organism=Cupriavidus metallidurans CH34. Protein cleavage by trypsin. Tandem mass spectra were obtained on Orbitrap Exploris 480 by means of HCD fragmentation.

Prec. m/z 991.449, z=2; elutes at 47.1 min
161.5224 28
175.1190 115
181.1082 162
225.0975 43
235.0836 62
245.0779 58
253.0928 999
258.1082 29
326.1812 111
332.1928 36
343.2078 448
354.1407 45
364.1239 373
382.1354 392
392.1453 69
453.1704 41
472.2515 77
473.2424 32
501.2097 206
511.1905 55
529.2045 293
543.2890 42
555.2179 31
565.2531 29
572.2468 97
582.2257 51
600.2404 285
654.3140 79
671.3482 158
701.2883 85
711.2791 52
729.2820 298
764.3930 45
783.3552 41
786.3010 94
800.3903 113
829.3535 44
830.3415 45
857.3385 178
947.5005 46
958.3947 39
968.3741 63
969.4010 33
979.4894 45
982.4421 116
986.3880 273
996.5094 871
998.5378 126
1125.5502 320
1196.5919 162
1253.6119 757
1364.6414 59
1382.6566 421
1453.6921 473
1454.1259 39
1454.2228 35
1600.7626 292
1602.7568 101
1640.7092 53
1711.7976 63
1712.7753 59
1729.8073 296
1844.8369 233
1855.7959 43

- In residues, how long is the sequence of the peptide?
  18 residues in total.

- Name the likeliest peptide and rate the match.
  HDEFAEGAEPVEQAEPAR (confidence 0.99)

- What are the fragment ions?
  175.1190 = y1 | 225.0975 = a2 | 235.0836 = b2-18 | 245.0779 = internal-DE | 253.0928 = b2 | 258.1082 = internal-EQ | 326.1812 = y3-17 | 343.2078 = y3 | 354.1407 = a3 | 364.1239 = b3-18 | 382.1354 = b3 | 392.1453 = internal-DEF | 472.2515 = y4 | 501.2097 = a4 | 511.1905 = b4-18 | 529.2045 = b4 | 543.2890 = y5 | 572.2468 = a5 | 582.2257 = b5-18 | 600.2404 = b5 | 654.3140 = y6-17 | 671.3482 = y6 | 701.2883 = a6 | 711.2791 = b6-18 | 729.2820 = b6 | 786.3010 = b7 | 800.3903 = y7 | 829.3535 = a8 | 857.3385 = b8 | 958.3947 = a9 | 968.3741 = b9-18 | 979.4894 = y9-17 | 982.4421 = precursor-18^2+ | 986.3880 = b9 | 996.5094 = y9 | 1125.5502 = y10 | 1196.5919 = y11 | 1253.6119 = y12 | 1364.6414 = y13-18 | 1382.6566 = y13 | 1453.6921 = y14 | 1600.7626 = y15 | 1711.7976 = y16-18 | 1712.7753 = y16-17 | 1729.8073 = y16 | 1844.8369 = y17

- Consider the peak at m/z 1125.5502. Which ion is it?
  The ion y10 accounts for m/z 1125.5502: the last 10 residues (EPVEQAEPAR), charge 1+.